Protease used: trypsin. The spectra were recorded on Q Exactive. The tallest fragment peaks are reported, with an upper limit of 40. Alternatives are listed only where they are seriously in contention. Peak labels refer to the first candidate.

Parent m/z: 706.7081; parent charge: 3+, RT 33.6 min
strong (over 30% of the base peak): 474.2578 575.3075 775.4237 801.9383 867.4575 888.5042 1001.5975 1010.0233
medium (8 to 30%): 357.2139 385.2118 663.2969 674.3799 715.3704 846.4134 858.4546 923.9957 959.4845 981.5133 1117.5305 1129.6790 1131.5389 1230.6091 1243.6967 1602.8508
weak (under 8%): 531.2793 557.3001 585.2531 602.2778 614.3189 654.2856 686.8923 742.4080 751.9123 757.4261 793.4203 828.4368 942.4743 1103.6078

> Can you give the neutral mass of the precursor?
The m/z less the proton mass (1.00728), all multiplied by 3, is 2117.102 Da.

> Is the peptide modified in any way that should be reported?
None to report.

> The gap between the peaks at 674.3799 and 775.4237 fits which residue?
Gap 101.0438: threonine (T), residue mass 101.0477.

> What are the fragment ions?
ion	m/z
y4	474.2578
y5 +T	575.3075
y6 +V	674.3799
y7 +T	775.4237
y8 +I	888.5042
y9 +L	1001.5975
y10 +K	1129.6790
y12^2+ +EN	686.8923
y14 +TE	1602.8508
y14^2+	801.9383
y15^2+ +M	867.4575
y16^2+ +I	923.9957
y17^2+ +D	981.5133
y18^2+ +G	1010.0233
b4	385.2118
b10	1117.5305
b11 +L	1230.6091
y5-H2O	557.3001
y13-H2O^2+	742.4080
y14-NH3^2+	793.4203
y15-H2O^2+	858.4546
a4	357.2139

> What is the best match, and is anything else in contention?
VGDIMTEENKLITVTPETK
Match probability: 99%
Alternatives: none in contention

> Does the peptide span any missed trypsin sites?
Yes, 1: after K10.

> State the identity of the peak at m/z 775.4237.
The ion y7 gives the peak at m/z 775.4237; it corresponds to the last 7 residues (TVTPETK), charge 1+.

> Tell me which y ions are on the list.
y4, y5, y6, y7, y8, y9, y10, y12, y14, y15, y16, y17 and y18.

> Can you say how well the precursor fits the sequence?
That is an error of +4.7 ppm, since the calculated m/z is 706.7048.